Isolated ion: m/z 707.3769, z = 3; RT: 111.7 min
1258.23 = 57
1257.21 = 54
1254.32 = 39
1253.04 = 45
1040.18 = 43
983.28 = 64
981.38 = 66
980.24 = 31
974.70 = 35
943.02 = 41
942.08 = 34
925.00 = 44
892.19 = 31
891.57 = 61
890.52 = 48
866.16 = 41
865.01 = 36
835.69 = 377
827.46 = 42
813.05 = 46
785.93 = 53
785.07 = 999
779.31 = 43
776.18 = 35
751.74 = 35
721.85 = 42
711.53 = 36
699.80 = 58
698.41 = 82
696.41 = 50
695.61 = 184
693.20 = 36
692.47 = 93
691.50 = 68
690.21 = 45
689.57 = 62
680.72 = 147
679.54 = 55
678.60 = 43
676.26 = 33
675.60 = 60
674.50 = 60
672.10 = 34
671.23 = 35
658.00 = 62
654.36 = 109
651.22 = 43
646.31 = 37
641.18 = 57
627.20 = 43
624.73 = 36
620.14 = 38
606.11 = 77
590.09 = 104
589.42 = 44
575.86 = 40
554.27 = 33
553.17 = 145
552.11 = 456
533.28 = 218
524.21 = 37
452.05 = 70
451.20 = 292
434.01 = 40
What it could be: {"[TMTpro]-EIQDQM[Oxidation]IENFTK[TMTpro]": "99%"}
Chemical formula: C80[13C]14H152N18[15N]4O30S; Calculated monoisotopic mass: 2119.1117 Da; Precursor mass error: -1.3 ppm; Matched intensity: 49%; Precursor neutral mass: 2119.109 Da; Order taken from the database: E1-M6, N9-F10
Marked peaks:
1258.23 = 57 <?>
1257.21 = 54 <?>
1254.32 = 39 <?>
1253.04 = 45 <?>
1040.18 = 43 <?>
983.28 = 64 <?>
981.38 = 66 <?>
980.24 = 31 <?>
974.70 = 35 <?>
943.02 = 41 <?>
942.08 = 34 <?>
925.00 = 44 <?>
892.19 = 31 <?>
891.57 = 61 <?>
890.52 = 48 <?>
866.16 = 41 <?>
865.01 = 36 <?>
835.69 = 377 <b11^2>
827.46 = 42 <?>
813.05 = 46 <?>
785.93 = 53 <?>
785.07 = 999 <b10^2>
779.31 = 43 <?>
776.18 = 35 <?>
751.74 = 35 <?>
721.85 = 42 <?>
711.53 = 36 <?>
699.80 = 58 <?>
698.41 = 82 <?>
696.41 = 50 <?>
695.61 = 184 <?>
693.20 = 36 <?>
692.47 = 93 <?>
691.50 = 68 <?>
690.21 = 45 <?>
689.57 = 62 <?>
680.72 = 147 <?>
679.54 = 55 <?>
678.60 = 43 <?>
676.26 = 33 <?>
675.60 = 60 <?>
674.50 = 60 <?>
672.10 = 34 <?>
671.23 = 35 <?>
658.00 = 62 <?>
654.36 = 109 <b8^2>
651.22 = 43 <?>
646.31 = 37 <?>
641.18 = 57 <?>
627.20 = 43 <?>
624.73 = 36 <?>
620.14 = 38 <?>
606.11 = 77 <?>
590.09 = 104 <b7^2>
589.42 = 44 <?>
575.86 = 40 <?>
554.27 = 33 <?>
553.17 = 145 <y2+i>
552.11 = 456 <y2>
533.28 = 218 <b6^2>
524.21 = 37 <?>
452.05 = 70 <y1+i>
451.20 = 292 <y1>
434.01 = 40 <?>

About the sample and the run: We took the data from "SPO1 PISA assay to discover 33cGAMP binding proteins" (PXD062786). In terms of species, the sample is from Bacillus phage SPO1. The study asks which proteins in Bacillus phage SPO1-infected cell lysate bind the bacterial immune signal 3′3′-cGAMP, as part of discovering the anti-CBASS protein Acb4. Lysates were incubated with buffer, 3′3′-cGAMP or 3′3′-cGG, heated across a temperature gradient, and the soluble proteins were compared by TMT-multiplexed proteome integral solubility alteration (PISA) proteomics. The sample: material: phage-infected cell lysate; extract: soluble protein after heat treatment (PISA); multiplexed conditions: buffer control, 3′3′-cGAMP 200 µM, 3′3′-cGG 200 µM; heat gradient 48–58 °C. Proteins were cut into peptides with trypsin. The spectra come from Orbitrap Eclipse, and fragmentation was by CID. Fragment tolerance: 0.5 m/z.